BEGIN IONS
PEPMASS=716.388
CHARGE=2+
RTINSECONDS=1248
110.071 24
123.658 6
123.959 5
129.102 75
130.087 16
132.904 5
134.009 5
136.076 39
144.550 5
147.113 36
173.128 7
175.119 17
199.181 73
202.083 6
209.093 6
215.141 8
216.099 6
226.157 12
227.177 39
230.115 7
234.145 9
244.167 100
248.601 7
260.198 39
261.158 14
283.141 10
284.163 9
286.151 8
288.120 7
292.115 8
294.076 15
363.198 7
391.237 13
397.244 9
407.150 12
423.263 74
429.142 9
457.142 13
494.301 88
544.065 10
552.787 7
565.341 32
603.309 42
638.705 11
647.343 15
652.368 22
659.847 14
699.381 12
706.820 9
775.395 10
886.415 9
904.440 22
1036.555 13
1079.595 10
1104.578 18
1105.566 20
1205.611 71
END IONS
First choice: IITSIEQKEENK, probability 99%
Modified residues: none; Formula: C61H106N16O23; Calculated mass: 1430.7617 Da; Bonds covered: 8 of 11; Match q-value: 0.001; Order not fixed by the main ion series: S4-I5, K8-E10
Peaks accounted for: 147.113 y1 +K, 261.158 y2 +N, 647.343 y5 +KEE, 775.395 y6 +Q, 904.440 y7 +E, 1104.578 y9 +SI, 552.787 y9(2+), 1205.611 y10 +T, 603.309 y10(2+), 659.847 y11(2+) +I, 227.177 b2 +II, 129.102 y1-H2O, 130.087 y1-NH3, 886.415 y7-H2O, 397.244 b4-H2O, 199.181 a2

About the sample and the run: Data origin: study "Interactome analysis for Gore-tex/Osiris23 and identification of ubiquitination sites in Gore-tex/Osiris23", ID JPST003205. Taxonomy: Drosophila melanogaster. The study asks how the ER protein Gore-tex/Osiris23 (Gox) drives nanopore formation in Drosophila olfactory hair cuticle through ER-phagy and endocytosis. Affinity purification mass spectrometry of tagged Gox expressed in S2 cells was used to find interacting proteins, and a PTM analysis mapped Gox ubiquitination sites. Recorded for this sample: strain: Schneider 2 (S2) cells; material: cultured cells; medium: Sf-900II serum-free medium. Enzyme used for proteolysis: trypsin.